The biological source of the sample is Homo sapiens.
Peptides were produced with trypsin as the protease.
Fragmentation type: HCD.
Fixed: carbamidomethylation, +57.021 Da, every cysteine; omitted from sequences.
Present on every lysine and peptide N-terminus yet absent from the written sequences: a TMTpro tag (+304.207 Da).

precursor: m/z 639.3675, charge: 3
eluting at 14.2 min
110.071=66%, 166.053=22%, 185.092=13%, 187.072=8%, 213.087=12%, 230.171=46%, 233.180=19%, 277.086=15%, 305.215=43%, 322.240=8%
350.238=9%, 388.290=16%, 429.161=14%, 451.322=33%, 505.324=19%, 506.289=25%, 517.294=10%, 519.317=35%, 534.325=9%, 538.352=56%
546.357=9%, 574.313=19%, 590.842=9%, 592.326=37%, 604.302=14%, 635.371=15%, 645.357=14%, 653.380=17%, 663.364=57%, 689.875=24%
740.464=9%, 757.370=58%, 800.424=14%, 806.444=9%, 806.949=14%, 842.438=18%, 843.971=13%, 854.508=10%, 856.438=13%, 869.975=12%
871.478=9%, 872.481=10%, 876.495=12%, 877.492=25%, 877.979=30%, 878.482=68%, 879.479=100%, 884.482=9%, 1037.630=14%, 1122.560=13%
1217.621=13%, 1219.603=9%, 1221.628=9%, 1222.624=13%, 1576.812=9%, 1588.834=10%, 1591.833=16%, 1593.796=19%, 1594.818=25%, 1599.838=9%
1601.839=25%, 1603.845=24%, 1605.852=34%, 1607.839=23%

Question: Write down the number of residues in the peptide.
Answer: Number of residues: 9.

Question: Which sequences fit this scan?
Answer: GKNEPEDSK
Assignment confidence: 0.99
Not ruled out: none in contention

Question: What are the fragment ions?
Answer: {"tag ion": 305.215, "PEDS internal": 429.161, "y1": 451.322, "b4^2+": 519.317, "y2": 538.352, "y3-18": 635.371, "y3": 653.380, "b7^2+": 689.875, "y5": 879.479, "b4": 1037.630, "y7": 1122.560}

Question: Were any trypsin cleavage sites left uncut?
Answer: Count: 1. Location: after K2.

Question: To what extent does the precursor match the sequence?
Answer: The expected m/z is 639.3684, making the error -1.3 ppm.

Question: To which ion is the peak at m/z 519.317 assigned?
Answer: The identity of the m/z 519.317 peak is b4^2+: the first 4 residues (GKNE), charge 2+.

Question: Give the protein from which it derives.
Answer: Origin recognition complex subunit 3 (ORC3, Q9UBD5), residues 33 to 41.